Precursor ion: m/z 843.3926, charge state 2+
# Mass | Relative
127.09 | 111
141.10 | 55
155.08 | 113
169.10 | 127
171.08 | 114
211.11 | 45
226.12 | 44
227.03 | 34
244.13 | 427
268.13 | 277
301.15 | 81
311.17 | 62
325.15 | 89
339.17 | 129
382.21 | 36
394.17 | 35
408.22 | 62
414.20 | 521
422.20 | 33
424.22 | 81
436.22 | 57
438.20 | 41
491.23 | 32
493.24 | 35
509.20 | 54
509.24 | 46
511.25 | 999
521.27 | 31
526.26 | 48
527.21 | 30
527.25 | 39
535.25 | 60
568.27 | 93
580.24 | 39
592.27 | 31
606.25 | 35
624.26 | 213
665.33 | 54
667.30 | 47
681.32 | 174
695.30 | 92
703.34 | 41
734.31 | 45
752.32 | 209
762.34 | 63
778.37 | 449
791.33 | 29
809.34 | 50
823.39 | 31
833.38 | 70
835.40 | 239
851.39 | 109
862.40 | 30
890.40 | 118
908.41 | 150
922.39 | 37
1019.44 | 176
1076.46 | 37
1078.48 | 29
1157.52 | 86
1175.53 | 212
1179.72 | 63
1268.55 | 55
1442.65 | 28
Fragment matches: {"1175.53": "y8+", "511.25": "b4+", "1157.52": "y8-H2O+", "493.24": "b4-H2O+", "908.41": "b7-H2O+"}
Top candidate: SYFINWDRKMYY (0.45)
Observed mass: 1684.771 Da

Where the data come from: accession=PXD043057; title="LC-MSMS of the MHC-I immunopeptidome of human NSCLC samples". The biological source of the sample is Homo sapiens. The sample: material: lung tumor tissue; clinical group: non-small cell lung carcinoma; extract: MHC class I immunoprecipitation (W6/32), eluted peptides. The peptides were measured without protease digestion. The experiment used orbitrap as its mass spectrometer.